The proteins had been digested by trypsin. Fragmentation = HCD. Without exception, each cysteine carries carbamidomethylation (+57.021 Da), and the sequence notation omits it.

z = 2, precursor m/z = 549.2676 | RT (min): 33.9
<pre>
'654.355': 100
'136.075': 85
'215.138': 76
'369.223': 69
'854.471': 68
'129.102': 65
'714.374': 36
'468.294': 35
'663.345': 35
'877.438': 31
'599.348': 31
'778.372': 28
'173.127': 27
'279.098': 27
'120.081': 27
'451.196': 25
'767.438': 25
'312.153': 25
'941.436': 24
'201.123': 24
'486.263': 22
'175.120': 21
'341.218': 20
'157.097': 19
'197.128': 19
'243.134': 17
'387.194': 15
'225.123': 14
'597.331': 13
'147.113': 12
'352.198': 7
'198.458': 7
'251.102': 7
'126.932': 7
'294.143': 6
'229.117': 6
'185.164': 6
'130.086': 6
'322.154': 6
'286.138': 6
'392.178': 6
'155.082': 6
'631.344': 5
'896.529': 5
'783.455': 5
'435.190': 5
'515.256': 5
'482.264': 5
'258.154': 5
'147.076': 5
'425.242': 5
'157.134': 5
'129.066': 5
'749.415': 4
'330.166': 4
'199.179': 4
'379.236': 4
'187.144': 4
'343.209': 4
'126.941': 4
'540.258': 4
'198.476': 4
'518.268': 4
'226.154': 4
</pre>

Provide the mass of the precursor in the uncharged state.
The neutral mass is 1096.521 Da, from (m/z − 1.00728) × 2.

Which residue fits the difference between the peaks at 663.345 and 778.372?
Delta = 115.027; match: aspartate (D) (residue mass 115.027).

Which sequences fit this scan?
GVYDLVEM(ox)R (99%)

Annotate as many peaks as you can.
129.102 a2; 136.075 imm Y; 157.097 b2; 175.120 y1; 258.154 y2-CH4SO; 322.154 y2; 392.178 YDL internal; 435.190 b4; 451.196 y3; 486.263 y4-CH4SO; 540.258 precursor-H2O 2+; 599.348 y5-CH4SO; 663.345 y5; 714.374 y6-CH4SO; 778.372 y6; 877.438 y7-CH4SO; 941.436 y7
Looks chimeric with: EISLGEVPPR/2 at m/z 548.80, with 243.134 b2; 330.166 b3; 369.223 y3; 468.294 y4; 597.331 y5; 654.355 y6; 767.438 y7; 854.471 y8